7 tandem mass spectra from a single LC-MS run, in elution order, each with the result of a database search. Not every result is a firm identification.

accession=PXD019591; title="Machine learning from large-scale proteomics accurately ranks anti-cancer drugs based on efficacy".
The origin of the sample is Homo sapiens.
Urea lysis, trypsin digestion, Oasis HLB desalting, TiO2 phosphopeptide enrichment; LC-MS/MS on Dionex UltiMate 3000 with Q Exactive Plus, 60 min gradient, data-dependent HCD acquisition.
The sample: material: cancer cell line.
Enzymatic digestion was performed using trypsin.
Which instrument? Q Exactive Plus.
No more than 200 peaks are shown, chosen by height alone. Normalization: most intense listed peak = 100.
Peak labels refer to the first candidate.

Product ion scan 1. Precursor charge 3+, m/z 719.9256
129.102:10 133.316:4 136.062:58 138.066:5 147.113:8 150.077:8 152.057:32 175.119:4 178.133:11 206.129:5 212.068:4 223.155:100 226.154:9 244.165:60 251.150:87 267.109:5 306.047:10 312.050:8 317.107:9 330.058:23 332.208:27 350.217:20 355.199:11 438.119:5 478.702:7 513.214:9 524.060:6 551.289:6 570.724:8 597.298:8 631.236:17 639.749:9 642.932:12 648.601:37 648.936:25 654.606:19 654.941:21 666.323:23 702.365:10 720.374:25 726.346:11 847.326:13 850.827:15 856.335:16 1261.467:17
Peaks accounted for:
a2: 223.16
b2: 251.15
y2: 244.17
b3-H2O: 332.21
b6: 666.32
b3: 350.22
y3-H2O: 355.20
y6: 726.35
y1-H2O: 129.10
y2-H2O: 226.15
y9-H3PO4 2+: 513.21
internal-SND: 317.11
y10-H3PO4 2+: 570.72
y5: 597.30
y1: 147.11
y8 2+: 478.70
b5: 551.29
internal-HE: 267.11
Sequence: HIVSNDSS[Phospho]DS[Phospho]DDESHEPK 50%; HIVSNDS[Phospho]SDS[Phospho]DDESHEPK 45%
The peaks do not settle the modification site.

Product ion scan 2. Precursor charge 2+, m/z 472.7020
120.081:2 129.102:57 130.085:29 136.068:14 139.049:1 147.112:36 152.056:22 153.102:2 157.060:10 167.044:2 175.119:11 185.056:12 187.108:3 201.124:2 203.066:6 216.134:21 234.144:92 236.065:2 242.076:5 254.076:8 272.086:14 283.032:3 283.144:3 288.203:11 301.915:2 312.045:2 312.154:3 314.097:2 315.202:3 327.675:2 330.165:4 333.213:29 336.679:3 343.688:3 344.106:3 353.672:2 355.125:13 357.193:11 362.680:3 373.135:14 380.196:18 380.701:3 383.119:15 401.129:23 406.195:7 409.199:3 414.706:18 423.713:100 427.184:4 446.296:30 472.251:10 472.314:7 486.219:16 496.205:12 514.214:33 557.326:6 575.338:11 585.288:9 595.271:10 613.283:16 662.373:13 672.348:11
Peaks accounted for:
prec-H3PO4 2+: 423.71
y2: 234.14
y1-H2O: 129.10
y1: 147.11
b5-H3PO4: 514.21
y4: 446.30
y1-NH3: 130.09
y3: 333.21
b4-H3PO4: 401.13
y2-H2O: 216.13
y7-H2O 2+: 380.20
b6-H3PO4: 613.28
b3-H3PO4: 272.09
y6: 662.37
b2-H3PO4: 185.06
y5: 575.34
y5-H2O: 557.33
internal-DS: 203.07
internal-SEL: 330.17
y3-H2O: 315.20
internal-SEL-H2O: 312.15
y7-H2O 2+ isotope: 380.70
b2: 283.03
internal-VS: 187.11
Sequence: S[Phospho]DSELVSK 90%; SDS[Phospho]ELVSK 5%
The peaks do not settle the modification site.
Modifications: phosphorylation on S1 | Calculated monoisotopic mass: 943.3900 Da | Residues whose order the peaks leave open: S1-D2

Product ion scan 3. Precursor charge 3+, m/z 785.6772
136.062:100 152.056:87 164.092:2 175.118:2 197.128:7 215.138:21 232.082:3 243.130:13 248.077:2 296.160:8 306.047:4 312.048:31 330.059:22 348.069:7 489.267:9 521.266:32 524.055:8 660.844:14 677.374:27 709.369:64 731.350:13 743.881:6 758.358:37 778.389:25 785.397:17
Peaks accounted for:
y13-H3PO4 2+: 709.37
y13 2+: 758.36
y9 2+: 521.27
a2: 215.14
y12-H3PO4 2+: 660.84
b2: 243.13
y6: 731.35
y9-CH4SO 2+: 489.27
b3-H2O: 296.16
y1: 175.12
Sequence: ELAGNTSS[Phospho]PPLS[Phospho]PGRPSPM[Oxidation]QR 70%; ELAGNT[Phospho]SSPPLS[Phospho]PGRPSPM[Oxidation]QR 10%; ELAGNTS[Phospho]SPPLS[Phospho]PGRPSPM[Oxidation]QR 10%
The peaks do not settle the modification site.

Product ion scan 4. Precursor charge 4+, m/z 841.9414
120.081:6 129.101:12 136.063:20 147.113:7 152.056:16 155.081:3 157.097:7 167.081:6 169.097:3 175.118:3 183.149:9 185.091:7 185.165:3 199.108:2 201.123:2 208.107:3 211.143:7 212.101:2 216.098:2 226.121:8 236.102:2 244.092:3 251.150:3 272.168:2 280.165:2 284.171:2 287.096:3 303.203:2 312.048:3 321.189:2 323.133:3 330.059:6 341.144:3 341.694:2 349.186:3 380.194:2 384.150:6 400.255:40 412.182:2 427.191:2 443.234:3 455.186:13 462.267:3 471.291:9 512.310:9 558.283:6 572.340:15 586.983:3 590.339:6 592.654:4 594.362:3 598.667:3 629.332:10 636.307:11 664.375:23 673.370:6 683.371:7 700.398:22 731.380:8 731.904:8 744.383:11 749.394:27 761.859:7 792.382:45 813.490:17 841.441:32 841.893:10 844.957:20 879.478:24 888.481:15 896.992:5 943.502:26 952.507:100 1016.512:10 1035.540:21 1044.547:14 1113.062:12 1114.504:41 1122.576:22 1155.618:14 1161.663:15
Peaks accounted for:
b18 2+: 952.51
y4: 400.26
b8: 749.39
b18-H2O 2+: 943.50
b17-H2O 2+: 879.48
b22-H3PO4 2+: 1122.58
y7: 700.40
b20-H2O 2+: 1035.54
b16 2+: 844.96
y8: 813.49
y6: 572.34
b17 2+: 888.48
b20 2+: 1044.55
y1-H2O: 129.10
b7: 636.31
y10 2+: 512.31
internal-LP-CO: 183.15
y5: 471.29
y7-NH3: 683.37
internal-GV: 157.10
y1: 147.11
internal-PS: 185.09
internal-LP: 211.14
y12-H3PO4 2+: 590.34
internal-PS-H2O: 167.08
b17 3+: 592.65
internal-GGE: 244.09
internal-PG: 155.08
internal-HL: 251.15
internal-AP: 169.10
y7-H2O 2+: 341.69
internal-SQ: 216.10
y3: 303.20
Sequence: LGGEAAHLPHLRPLPESQPSSS[Phospho]PLLQTAPGVK 80%; LGGEAAHLPHLRPLPESQPSS[Phospho]SPLLQTAPGVK 10%
The peaks do not settle the modification site.

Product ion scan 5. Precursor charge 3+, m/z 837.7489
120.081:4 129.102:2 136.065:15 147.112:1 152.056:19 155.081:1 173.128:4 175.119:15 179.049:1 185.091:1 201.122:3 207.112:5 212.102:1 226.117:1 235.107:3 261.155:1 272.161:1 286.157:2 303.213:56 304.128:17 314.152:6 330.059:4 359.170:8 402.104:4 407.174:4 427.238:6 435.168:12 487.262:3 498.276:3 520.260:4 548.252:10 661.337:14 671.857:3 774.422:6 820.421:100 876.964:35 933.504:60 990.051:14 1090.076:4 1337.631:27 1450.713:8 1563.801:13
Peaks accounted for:
y15 2+: 820.42
y17 2+: 933.50
y2: 303.21
y16 2+: 876.96
b3-H3PO4: 304.13
y1: 175.12
b6-H3PO4: 661.34
y18 2+: 990.05
b4-H3PO4: 435.17
b5-H3PO4: 548.25
b7-H3PO4: 774.42
a2: 207.11
b3: 402.10
y20-H3PO4 2+: 1090.08
b2: 235.11
y12 2+: 671.86
internal-TLG: 272.16
Sequence: AYS[Phospho]MILLPAEEEATLGARPDKR 90%
Modifications: phosphorylation on S3 | Calculated monoisotopic mass: 2510.2240 Da | Residues whose order the peaks leave open: A1-Y2, P8-E10, E11-D20

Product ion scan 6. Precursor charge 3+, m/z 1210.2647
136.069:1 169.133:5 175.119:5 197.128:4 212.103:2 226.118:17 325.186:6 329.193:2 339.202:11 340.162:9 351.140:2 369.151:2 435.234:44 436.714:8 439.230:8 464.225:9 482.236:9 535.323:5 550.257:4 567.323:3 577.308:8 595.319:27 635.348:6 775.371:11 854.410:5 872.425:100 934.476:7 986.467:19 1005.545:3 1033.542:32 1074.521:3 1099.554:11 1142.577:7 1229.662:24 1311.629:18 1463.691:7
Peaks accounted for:
y7: 872.43
y3: 435.23
b10: 1033.54
b6: 595.32
b12: 1229.66
y8: 986.47
y11: 1311.63
internal-PQ: 226.12
internal-PQL: 339.20
y9: 1099.55
y6: 775.37
internal-PNQ: 340.16
b5-H2O: 464.23
b5: 482.24
b6-H2O: 577.31
y7 2+: 436.71
internal-PNQV: 439.23
b9: 934.48
internal-PNQVPV: 635.35
internal-LPN: 325.19
internal-PVPQL: 535.32
internal-VP-CO: 169.13
y1: 175.12
y7-H2O: 854.41
y4: 550.26
internal-VP: 197.13
a6: 567.32
a10: 1005.55
b4: 369.15
internal-PN: 212.10
b4-H2O: 351.14
Sequence: GSHSLLPNQVPVPQLPVQSATS[Phospho]PDLNPPQDPYR 70%; GSHSLLPNQVPVPQLPVQS[Phospho]ATSPDLNPPQDPYR 10%; GSHSLLPNQVPVPQLPVQSAT[Phospho]SPDLNPPQDPYR 10%
The peaks do not settle the modification site.

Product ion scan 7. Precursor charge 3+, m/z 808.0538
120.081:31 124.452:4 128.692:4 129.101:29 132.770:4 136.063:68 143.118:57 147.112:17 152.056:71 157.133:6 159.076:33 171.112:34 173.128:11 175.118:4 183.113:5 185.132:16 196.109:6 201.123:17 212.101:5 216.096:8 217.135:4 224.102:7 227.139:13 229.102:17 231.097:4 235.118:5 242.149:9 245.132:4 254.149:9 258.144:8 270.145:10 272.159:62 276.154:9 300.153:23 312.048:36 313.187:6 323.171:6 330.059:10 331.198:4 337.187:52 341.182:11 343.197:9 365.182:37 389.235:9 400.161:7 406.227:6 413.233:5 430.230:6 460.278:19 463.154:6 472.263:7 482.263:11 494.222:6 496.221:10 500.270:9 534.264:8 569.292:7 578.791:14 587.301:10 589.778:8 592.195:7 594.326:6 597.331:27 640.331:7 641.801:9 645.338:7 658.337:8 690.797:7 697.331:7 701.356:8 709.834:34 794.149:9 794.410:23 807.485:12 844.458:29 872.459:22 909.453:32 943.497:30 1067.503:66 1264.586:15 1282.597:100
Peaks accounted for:
y12-H3PO4: 1282.60
y10-H3PO4: 1067.50
b3: 272.16
b2: 159.08
y1-H2O: 129.10
y5: 597.33
internal-LDA: 300.15
y7-H3PO4: 794.41
y4: 460.28
y1: 147.11
y2: 276.15
b3-H2O: 254.15
y3: 389.24
b4: 343.20
y12-H3PO4 2+: 641.80
internal-GIA: 242.15
y2-H2O: 258.14
y10-H3PO4 2+: 534.26
y12 2+: 690.80
b5: 430.23
Sequence: TGIASSILDAISQGSES[Phospho]QHALEK 90%; TGIASSILDAISQGS[Phospho]ESQHALEK 5%
The peaks do not settle the modification site.
Modifications: phosphorylation on S17 | Calculated monoisotopic mass: 2421.1425 Da | Residues whose order the peaks leave open: T1-G2, S6-I11, S12-Q18